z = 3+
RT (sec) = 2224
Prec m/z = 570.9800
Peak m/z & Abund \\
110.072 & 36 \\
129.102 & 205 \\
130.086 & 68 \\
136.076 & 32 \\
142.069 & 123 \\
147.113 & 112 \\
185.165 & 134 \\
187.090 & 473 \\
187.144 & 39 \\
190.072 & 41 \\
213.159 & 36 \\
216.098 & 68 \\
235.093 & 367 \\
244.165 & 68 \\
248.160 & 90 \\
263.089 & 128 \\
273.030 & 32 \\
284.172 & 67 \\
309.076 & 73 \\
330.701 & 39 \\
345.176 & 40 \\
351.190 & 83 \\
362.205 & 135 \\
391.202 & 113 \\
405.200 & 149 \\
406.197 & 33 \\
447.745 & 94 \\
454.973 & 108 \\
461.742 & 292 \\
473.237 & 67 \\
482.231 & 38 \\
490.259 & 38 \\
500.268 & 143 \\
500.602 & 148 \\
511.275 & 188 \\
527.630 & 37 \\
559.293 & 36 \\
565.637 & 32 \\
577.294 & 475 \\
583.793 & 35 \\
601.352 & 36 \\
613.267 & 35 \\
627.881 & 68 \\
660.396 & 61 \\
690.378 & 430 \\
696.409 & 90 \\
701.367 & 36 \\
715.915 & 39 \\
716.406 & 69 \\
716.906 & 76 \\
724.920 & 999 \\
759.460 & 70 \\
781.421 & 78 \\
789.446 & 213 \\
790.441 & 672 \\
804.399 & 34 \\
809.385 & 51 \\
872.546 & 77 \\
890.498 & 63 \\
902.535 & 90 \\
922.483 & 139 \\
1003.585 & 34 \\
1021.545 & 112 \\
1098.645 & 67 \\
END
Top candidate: MMGHRPVLVLSQNTK
Posterior probability: 0.90
Modifications: none | Share of listed intensity explained: 72% | Source protein: T-complex protein 1 subunit gamma (CCT3, P49368) | Organism: Homo sapiens
Fragment matches: 110.072: imm H; 129.102: y(1)-H2O; 130.086: y(1)-NH3; 147.113: y(1); 185.165: int. VL-CO; 213.159: int. VL; 216.098: int. SQ; 235.093: a(2); 248.160: y(2); 263.089: b(2); 345.176: y(3)-NH3; 351.190: int. GHR; 362.205: y(3); 405.200: b(7)^2+; 461.742: b(8)^2+; 473.237: y(4)-NH3; 482.231: int. MGHR; 490.259: y(4); 511.275: b(9)^2+; 577.294: y(5); 613.267: b(5); 627.881: y(11)^2+; 690.378: y(6); 696.409: y(12)^2+; 715.915: y(13)-H2O^2+; 716.406: y(13)-NH3^2+; 716.906: y(13)-NH3^2+ isotope; 724.920: y(13)^2+; 789.446: y(7); 790.441: y(14)^2+; 809.385: b(7); 902.535: y(8); 922.483: b(8); 1021.545: b(9); 1098.645: y(10)

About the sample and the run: Organism of origin: Homo sapiens. Protein digestion was performed with trypsin. The method of fragmentation was HCD.